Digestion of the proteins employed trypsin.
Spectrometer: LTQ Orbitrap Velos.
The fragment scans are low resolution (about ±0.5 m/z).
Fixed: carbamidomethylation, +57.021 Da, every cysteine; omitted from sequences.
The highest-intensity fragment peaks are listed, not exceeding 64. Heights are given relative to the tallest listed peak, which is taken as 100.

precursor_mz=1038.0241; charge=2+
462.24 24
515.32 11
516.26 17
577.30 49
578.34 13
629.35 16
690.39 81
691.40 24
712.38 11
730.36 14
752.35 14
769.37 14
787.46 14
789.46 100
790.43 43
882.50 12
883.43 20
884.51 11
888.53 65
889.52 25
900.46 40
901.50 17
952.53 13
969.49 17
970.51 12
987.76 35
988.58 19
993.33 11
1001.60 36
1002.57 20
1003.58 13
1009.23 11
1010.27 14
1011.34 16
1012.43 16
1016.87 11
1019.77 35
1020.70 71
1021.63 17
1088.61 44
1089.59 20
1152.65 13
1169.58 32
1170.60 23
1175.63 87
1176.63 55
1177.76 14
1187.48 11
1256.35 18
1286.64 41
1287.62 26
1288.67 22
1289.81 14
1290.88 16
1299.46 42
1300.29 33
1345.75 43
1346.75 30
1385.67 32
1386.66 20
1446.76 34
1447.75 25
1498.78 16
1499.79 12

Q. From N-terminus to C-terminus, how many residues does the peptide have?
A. It contains 19 residues.

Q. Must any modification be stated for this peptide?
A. Yes, specifically acetylation on the N-terminus.

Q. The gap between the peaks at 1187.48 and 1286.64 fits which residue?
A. A gap of 99.16 fits valine (V), residue mass 99.07.

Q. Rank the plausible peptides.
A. [+42.0106]-QTDELTGLSSLVVLDSAER [90%]

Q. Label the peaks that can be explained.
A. y(4) (462.24), b(4) (516.26), y(5) (577.30), y(5) M+1 (578.34), b(5) (629.35), y(6) (690.39), y(6) M+1 (691.40), b(6)-H2O (712.38), b(6) (730.36), b(7)-H2O (769.37), b(7) (787.46), y(7) (789.46), y(7) M+1 (790.43), b(8)-H2O (882.50), b(8)-NH3 (883.43), b(8)-NH3 M+1 (884.51), y(8) (888.53), y(8) M+1 (889.52), b(8) (900.46), b(8) M+1 (901.50), b(9)-H2O (969.49), y(9) (1001.60), y(9) M+1 (1002.57), y(10) (1088.61), y(10) M+1 (1089.59), b(11)-H2O (1169.58), y(11) (1175.63), y(11) M+1 (1176.63), b(11) (1187.48), b(12) (1286.64), b(12) M+1 (1287.62), y(13) (1345.75), y(13) M+1 (1346.75), b(13) (1385.67), b(13) M+1 (1386.66), y(14) (1446.76), y(14) M+1 (1447.75), b(14) (1498.78), b(14) M+1 (1499.79)